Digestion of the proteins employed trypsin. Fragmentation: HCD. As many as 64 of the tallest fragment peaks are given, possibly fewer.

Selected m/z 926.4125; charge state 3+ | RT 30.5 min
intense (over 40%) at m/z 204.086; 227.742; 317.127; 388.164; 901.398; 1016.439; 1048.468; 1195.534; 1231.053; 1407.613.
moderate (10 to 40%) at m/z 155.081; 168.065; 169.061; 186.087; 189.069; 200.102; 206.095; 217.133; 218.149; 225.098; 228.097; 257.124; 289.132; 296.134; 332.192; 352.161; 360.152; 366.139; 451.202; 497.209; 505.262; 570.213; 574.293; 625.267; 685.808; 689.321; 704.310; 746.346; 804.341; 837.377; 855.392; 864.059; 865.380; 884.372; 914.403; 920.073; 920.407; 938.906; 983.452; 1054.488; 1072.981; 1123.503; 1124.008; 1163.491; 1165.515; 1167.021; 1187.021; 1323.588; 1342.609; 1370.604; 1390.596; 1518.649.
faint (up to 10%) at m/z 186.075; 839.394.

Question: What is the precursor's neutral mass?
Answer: That works out to 2776.216 Da: (m/z − 1.00728) × 3.

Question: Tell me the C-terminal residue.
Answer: The residue is lysine (K).

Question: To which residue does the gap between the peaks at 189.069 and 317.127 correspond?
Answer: The residue matching the gap of 128.058 is glutamine (Q), residue mass 128.059.

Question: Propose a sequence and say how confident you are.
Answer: MGQAGSTISNSHAQPFDFPDDNQNAK - 99%

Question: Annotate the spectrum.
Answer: y8 = 901.398, b3 = 317.127, y12 = 1407.613, y22(2+) = 1195.534, y9 = 1048.468, y23(2+) = 1231.053, b4 = 388.164, y18(2+) = 1016.439, int GQ = 186.087, y12(2+) = 704.310, y20(2+) 13C = 1124.008, y5 = 574.293, parent-18(3+) = 920.407, int PFD = 360.152, y21(2+) = 1167.021, y6 = 689.321, b14 = 1370.604, b14(2+) = 685.808, b2 = 189.069, y3 = 332.192, y10 = 1163.491, y20(2+) = 1123.503, int GQA = 257.124, b17(2+) = 865.380, y8-17 = 884.372, y19(2+) = 1072.981, int QA = 200.102, a3 = 289.132, b18(2+) = 938.906, y2 = 218.149, y8(2+) = 451.202, y12-17 = 1390.596, y13-17 = 1518.649, int PDDNQ = 570.213, y7 = 804.341, y25(2+) = 1323.588, a14 = 1342.609, y22-17(2+) = 1187.021, int SH = 225.098, int SHA = 296.134, b8 = 746.346

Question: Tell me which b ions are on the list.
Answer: b2, b3, b4, b8, b14, b17 and b18.

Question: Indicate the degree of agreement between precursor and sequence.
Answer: m/z (calc) = 926.4122; error = +0.3 ppm.

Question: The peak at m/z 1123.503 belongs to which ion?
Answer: What appears at m/z 1123.503 is y20(2+), namely the last 20 residues (TISNSHAQPFDFPDDNQNAK), charge 2+.